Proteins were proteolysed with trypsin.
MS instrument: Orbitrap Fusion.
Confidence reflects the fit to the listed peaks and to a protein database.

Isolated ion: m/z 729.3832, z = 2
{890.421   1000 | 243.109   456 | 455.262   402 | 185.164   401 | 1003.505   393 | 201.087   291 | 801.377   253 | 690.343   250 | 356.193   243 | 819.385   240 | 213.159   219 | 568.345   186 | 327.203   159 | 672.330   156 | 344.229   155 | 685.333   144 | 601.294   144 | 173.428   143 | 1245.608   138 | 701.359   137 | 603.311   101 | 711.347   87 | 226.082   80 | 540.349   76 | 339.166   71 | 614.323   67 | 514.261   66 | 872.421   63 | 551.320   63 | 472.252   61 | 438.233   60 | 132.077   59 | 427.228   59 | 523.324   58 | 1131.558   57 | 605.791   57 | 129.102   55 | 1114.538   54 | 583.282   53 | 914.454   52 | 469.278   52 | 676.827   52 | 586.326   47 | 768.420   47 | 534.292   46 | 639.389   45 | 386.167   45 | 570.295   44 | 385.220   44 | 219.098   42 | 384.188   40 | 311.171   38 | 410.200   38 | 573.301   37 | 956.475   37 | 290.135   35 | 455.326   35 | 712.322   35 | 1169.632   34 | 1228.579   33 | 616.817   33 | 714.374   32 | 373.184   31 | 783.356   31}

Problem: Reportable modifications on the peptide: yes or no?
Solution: No modification to report.

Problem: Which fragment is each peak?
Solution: y2 +EA 219.098, y3 +A 290.135, y7 603.311, y8 +S 690.343, y9 +E 819.385, y9++ 410.200, y10 +A 890.421, y11 +I 1003.505, y12 +Q 1131.558, y13 +N 1245.608, b2 +VI 213.159, b3 +N 327.203, b4 +Q 455.262, b5 +I 568.345, b6 +A 639.389, b7 +E 768.420, y2-H2O 201.087, y8-H2O 672.330, y9-H2O 801.377, y12-NH3 1114.538, y13-NH3 1228.579, b4-NH3 438.233, b5-NH3 551.320, a2 185.164, a5 540.349, int(NQ) 243.109, int(INQ) 356.193, int(NQIA) 427.228, int(INQI) 469.278

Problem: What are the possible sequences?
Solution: VINQIAESKGGAAEA
Chance of being right: 0.99

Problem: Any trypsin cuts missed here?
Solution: n = 1; after K9.